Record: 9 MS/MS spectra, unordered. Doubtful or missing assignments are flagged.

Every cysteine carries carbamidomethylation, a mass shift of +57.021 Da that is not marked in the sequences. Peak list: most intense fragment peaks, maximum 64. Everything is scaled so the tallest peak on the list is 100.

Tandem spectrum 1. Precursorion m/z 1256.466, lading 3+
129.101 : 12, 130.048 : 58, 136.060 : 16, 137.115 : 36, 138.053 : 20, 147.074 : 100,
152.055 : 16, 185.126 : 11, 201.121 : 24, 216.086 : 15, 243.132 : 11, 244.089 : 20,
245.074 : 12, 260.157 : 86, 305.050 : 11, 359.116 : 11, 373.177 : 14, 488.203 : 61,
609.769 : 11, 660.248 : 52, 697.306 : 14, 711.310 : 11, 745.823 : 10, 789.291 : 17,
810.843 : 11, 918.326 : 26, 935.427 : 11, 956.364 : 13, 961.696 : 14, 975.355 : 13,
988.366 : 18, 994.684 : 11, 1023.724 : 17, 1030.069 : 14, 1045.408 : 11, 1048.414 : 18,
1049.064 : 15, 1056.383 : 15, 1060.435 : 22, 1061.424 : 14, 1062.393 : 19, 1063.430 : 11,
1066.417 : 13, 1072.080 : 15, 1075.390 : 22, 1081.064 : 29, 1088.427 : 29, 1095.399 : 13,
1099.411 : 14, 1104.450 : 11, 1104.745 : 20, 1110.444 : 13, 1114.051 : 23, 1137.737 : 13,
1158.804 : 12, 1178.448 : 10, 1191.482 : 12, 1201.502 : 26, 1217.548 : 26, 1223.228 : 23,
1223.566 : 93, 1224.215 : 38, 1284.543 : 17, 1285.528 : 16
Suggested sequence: unidentified

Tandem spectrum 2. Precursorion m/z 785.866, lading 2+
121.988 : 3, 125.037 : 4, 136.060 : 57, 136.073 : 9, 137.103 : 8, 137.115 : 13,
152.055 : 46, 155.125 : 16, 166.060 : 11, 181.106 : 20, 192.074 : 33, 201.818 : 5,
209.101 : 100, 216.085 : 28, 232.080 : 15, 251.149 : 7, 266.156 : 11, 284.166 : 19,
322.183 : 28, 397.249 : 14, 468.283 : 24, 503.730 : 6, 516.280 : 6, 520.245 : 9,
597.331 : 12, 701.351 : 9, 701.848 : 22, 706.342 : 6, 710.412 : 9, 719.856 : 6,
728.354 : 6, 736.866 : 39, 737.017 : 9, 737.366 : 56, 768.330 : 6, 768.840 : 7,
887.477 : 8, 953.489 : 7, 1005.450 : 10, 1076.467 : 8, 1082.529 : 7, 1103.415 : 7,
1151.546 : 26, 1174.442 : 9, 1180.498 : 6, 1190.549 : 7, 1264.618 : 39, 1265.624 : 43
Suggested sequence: AHLS(+79.97)ENELEALEK(+8.01)
Assignment confidence: very strong
Cleavages seen: 10 of 12
Ions assigned:
155.125 y1
284.166 y2
397.249 y3
468.283 y4
597.331 y5
710.412 y6
953.489 y8
1082.529 y9
209.101 b2
322.183 b3
1103.415 b9
137.115 y1-H2O
266.156 y2-H2O
1151.546 y10-H3PO4
1264.618 y11-H3PO4
701.351 y12-H3PO4²⁺
520.245 b5-H3PO4
1005.450 b9-H3PO4
181.106 a2
736.866 parent-H3PO4²⁺
251.149 HL internal
737.366 parent-H3PO4²⁺ iso1
1265.624 y11-H3PO4 iso1

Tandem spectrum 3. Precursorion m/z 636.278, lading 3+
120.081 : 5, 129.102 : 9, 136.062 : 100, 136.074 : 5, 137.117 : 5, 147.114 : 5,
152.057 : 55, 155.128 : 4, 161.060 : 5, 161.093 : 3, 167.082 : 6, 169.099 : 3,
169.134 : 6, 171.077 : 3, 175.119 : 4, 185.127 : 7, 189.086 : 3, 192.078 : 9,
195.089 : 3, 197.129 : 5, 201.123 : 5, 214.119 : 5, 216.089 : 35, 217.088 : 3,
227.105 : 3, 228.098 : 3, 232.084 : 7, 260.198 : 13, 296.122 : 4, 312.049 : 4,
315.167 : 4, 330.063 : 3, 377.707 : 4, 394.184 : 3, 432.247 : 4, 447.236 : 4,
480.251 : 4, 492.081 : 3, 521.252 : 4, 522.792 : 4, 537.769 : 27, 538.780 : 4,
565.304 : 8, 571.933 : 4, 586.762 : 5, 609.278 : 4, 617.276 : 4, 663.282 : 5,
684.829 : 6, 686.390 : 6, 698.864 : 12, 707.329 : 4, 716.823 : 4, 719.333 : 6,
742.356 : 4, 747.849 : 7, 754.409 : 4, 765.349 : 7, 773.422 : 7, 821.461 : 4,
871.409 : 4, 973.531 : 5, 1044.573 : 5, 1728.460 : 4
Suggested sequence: GGVTGS(+79.97)PEASISGS(+79.97)KGDLK
Assignment confidence: moderate
Also possible: GGVTGS(+79.97)PEASIS(+79.97)GSKGDLK, very weak
The doubt is over which residue is modified.
Ions assigned under the best match:
147.114 y1
260.198 y2
432.247 y4
684.829 y13²⁺
617.276 y18³⁺
214.119 b3
315.167 b4
129.102 y1-H2O
686.390 y7-H3PO4
773.422 y8-H3PO4
973.531 y10-H3PO4
1044.573 y11-H3PO4
522.792 y11-H3PO4²⁺
719.333 y14-H3PO4²⁺
747.849 y15-H3PO4²⁺

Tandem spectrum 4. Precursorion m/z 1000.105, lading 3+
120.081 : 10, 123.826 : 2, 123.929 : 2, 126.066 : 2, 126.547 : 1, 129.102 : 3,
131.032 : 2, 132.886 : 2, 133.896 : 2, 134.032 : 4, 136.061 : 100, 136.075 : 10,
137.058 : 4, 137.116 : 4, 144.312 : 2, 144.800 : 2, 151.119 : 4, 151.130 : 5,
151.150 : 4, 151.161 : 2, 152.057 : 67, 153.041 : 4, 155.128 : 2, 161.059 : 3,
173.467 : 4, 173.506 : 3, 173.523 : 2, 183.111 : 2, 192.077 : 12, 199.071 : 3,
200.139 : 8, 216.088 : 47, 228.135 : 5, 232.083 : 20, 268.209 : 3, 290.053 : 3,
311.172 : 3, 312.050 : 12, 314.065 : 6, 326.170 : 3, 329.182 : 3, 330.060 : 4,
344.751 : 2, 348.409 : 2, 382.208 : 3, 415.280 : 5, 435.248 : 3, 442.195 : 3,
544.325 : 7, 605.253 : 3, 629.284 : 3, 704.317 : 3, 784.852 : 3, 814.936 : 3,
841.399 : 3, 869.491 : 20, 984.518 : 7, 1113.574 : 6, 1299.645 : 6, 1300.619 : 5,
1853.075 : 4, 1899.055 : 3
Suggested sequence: no peptide assigned

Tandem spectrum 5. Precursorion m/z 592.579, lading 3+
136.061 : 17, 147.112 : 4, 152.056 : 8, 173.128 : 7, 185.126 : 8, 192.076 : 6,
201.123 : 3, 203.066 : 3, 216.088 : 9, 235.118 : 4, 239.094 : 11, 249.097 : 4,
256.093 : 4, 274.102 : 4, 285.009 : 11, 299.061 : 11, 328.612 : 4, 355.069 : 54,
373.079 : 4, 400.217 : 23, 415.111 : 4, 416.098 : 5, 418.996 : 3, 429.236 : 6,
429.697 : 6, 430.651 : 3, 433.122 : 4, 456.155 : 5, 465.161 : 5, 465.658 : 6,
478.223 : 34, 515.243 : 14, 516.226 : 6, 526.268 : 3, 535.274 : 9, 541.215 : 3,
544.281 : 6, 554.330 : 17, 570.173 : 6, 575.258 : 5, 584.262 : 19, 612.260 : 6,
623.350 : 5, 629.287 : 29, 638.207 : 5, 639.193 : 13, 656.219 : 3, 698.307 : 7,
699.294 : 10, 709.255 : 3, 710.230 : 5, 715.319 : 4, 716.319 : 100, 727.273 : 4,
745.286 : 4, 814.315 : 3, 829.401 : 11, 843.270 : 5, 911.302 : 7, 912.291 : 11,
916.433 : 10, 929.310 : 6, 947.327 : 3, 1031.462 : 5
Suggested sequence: QHS(+79.97)PGSADSLSNDSQR(+10.01)
Assignment confidence: very strong
Cleavages seen: 9 of 15
Ions assigned:
185.126 y1
400.217 y3
515.243 y4
629.287 y5
716.319 y6
829.401 y7
916.433 y8
1031.462 y9
433.122 b3
430.651 b8²⁺
947.327 b9
612.260 y5-NH3
698.307 y6-H2O
699.294 y6-NH3
249.097 b2-NH3
415.111 b3-H2O
416.098 b3-NH3
570.173 b5-NH3
656.219 b6-H2O
328.612 b6-H2O²⁺
843.270 b8-NH3
929.310 b9-H2O
465.161 b9-H2O²⁺
465.658 b9-NH3²⁺
173.128 SL-CO internal
201.123 SL internal
203.066 DS internal
256.093 SAD-H2O internal
274.102 SAD internal

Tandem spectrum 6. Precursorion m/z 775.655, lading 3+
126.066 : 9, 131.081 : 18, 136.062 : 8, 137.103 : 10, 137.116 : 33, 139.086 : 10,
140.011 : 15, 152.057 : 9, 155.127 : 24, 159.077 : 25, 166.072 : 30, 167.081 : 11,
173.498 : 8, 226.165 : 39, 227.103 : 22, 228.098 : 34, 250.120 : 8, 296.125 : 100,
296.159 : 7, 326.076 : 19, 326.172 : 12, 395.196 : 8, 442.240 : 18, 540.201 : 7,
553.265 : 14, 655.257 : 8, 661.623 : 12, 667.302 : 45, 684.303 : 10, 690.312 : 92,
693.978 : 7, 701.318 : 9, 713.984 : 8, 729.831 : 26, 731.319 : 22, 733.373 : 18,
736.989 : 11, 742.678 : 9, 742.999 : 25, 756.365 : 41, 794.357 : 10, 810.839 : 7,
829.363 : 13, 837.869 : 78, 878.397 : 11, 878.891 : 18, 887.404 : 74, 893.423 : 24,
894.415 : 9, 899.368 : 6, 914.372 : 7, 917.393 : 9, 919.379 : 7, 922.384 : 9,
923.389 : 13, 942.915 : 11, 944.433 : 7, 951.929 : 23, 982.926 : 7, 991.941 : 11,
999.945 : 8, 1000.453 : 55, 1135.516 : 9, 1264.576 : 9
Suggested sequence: SAS(+79.97)PEVSEGHENQHGQESEAK(+8.01)
Assignment confidence: strong
Cleavages seen: 15 of 20
Ions assigned:
155.127 y1
226.165 y2
442.240 y4
756.365 y7
893.423 y8
1135.516 y10
1264.576 y11
701.318 y12²⁺
729.831 y13²⁺
794.357 y14²⁺
837.869 y15²⁺
887.404 y16²⁺
951.929 y17²⁺
1000.453 y18²⁺
667.302 y18³⁺
159.077 b2
326.076 b3
137.116 y1-H2O
829.363 y15-NH3²⁺
878.397 y16-H2O²⁺
878.891 y16-NH3²⁺
942.915 y17-H2O²⁺
991.941 y18-NH3²⁺
228.098 b3-H3PO4
553.265 b6-H3PO4
131.081 a2
742.999 parent-H3PO4³⁺
227.103 PE internal
326.172 PEV internal
894.415 y8 iso1

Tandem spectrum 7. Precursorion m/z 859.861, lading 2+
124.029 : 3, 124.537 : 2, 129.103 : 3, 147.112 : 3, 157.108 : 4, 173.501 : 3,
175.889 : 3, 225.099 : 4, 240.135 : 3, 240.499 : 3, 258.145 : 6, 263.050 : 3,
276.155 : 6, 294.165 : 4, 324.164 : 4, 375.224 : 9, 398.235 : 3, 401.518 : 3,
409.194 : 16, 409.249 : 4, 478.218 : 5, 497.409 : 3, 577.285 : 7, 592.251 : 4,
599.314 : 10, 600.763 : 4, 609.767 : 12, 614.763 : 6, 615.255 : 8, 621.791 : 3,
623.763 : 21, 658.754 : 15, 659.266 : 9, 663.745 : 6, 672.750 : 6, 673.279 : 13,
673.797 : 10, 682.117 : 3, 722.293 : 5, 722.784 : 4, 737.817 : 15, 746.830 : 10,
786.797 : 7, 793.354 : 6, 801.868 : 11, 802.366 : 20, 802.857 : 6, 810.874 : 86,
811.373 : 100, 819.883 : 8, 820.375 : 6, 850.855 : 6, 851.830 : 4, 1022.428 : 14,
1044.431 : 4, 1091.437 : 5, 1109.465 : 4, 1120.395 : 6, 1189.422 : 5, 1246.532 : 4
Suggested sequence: RHDS(+79.97)VENSDSHVEK
Assignment confidence: very strong
Cleavages seen: 6 of 13
Ions assigned:
147.112 y1
276.155 y2
375.224 y3
599.314 y5
294.165 b2
409.194 b3
1120.395 b9
672.750 b11²⁺
722.293 b12²⁺
786.797 b13²⁺
129.103 y1-H2O
258.145 y2-H2O
478.218 b4-H3PO4
577.285 b5-H3PO4
820.375 b7-H3PO4
1022.428 b9-H3PO4
1109.465 b10-H3PO4
1189.422 b10-H2O
1246.532 b11-H3PO4
623.763 b11-H3PO4²⁺
663.745 b11-H2O²⁺
737.817 b13-H3PO4²⁺
810.874 parent-H3PO4²⁺
850.855 parent-H2O²⁺
225.099 SH internal
324.164 SHV internal
722.784 b12²⁺ iso1
811.373 parent-H3PO4²⁺ iso1

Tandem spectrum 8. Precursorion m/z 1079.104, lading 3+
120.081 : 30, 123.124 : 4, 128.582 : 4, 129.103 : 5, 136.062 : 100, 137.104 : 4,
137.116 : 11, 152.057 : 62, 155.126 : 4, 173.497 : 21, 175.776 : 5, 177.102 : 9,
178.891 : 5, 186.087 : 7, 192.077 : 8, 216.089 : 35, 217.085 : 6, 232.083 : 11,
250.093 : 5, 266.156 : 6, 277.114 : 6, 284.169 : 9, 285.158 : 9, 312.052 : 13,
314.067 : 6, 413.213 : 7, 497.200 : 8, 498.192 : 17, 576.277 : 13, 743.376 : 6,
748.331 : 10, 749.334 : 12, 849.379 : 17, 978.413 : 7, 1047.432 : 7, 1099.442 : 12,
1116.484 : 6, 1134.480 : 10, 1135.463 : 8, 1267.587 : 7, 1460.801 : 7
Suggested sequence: not identified

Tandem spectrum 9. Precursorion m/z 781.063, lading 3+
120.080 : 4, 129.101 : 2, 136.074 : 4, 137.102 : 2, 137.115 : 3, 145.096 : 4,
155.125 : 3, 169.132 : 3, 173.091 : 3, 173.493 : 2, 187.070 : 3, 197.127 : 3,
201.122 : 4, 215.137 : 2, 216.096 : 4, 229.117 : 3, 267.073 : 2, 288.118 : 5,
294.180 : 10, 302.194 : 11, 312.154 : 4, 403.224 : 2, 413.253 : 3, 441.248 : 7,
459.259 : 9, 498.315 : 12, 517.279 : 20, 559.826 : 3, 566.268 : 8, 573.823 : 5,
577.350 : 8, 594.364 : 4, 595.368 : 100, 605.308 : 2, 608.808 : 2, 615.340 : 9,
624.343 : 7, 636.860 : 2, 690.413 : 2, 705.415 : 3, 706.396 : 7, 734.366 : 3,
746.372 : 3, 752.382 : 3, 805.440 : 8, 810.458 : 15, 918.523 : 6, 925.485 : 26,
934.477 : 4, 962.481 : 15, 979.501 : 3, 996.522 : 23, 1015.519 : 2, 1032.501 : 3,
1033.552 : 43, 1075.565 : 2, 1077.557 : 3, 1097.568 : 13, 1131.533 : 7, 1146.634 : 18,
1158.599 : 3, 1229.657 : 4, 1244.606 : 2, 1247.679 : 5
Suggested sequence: VS(+79.97)LER(+10.01)LDLDLTADSQPPVFK(+8.01)
Assignment confidence: very strong
Cleavages seen: 10 of 19
Ions assigned:
155.125 y1
302.194 y2
498.315 y4
595.368 y5
810.458 y7
925.485 y8
996.522 y9
1097.568 y10
267.073 b2
1131.533 b9
566.268 b9²⁺
1244.606 b10
137.115 y1-H2O
706.396 y6-NH3
979.501 y9-NH3
690.413 b6-H3PO4
805.440 b7-H3PO4
403.224 b7-H3PO4²⁺
918.523 b8-H3PO4
1033.552 b9-H3PO4
517.279 b9-H3PO4²⁺
1146.634 b10-H3PO4
573.823 b10-H3PO4²⁺
1247.679 b11-H3PO4
624.343 b11-H3PO4²⁺
145.096 TA-CO internal
169.132 PV-CO internal
173.091 TA internal
187.070 AD internal
197.127 PV internal
201.122 LD-CO internal
215.137 LT internal
216.096 SQ internal
229.117 LD internal
288.118 TAD internal
294.180 PPV internal
441.248 PPVF internal
120.080 imm F

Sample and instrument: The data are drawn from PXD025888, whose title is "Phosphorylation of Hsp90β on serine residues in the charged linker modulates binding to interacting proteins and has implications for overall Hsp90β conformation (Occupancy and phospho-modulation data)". Species of origin: Homo sapiens. Recorded on Orbitrap Fusion.